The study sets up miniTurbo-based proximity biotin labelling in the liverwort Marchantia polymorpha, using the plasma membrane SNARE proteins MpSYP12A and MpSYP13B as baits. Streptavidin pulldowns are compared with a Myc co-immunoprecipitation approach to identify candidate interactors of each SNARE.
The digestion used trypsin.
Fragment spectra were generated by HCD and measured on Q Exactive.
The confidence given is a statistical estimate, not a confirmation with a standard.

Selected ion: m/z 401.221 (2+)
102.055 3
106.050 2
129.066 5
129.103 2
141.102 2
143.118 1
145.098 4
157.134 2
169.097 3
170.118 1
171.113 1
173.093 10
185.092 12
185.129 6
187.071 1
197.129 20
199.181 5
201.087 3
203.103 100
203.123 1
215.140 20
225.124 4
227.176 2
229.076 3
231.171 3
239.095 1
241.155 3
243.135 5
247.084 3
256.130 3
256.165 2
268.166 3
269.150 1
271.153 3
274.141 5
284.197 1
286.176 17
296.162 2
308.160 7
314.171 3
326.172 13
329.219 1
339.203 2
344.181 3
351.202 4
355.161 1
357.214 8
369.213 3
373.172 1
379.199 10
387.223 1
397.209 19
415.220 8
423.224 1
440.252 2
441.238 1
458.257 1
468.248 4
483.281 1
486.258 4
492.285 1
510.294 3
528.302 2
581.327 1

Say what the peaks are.
- 106.050: y1 +S
- 203.103: y2 +P
- 274.141: y3 +A
- 387.223: y4 +L
- 458.257: y5 +A
- 243.135: b2 +EI
- 344.181: b3 +T
- 415.220: b4 +A
- 528.302: b5 +L
- 185.092: y2-H2O
- 256.130: y3-H2O
- 369.213: y4-H2O
- 440.252: y5-H2O
- 225.124: b2-H2O
- 326.172: b3-H2O
- 397.209: b4-H2O
- 510.294: b5-H2O
- 581.327: b6-H2O
- 102.055: a1
- 215.140: a2
- 141.102: int. AP-CO
- 145.098: int. TA-CO
- 157.134: int. AL-CO
- 169.097: int. AP
- 173.093: int. TA
- 185.129: int. AL
- 256.165: int. ALA
- 268.166: int. ITA-H2O
- 286.176: int. ITA
- 357.214: int. TALA

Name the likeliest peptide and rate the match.
EITALAPS (99%)

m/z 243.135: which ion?
m/z 243.135 = b2; the first 2 residues (EI), charge 1+.

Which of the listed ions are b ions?
b2, b3, b4 and b5.

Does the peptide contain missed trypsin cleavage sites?
No, none.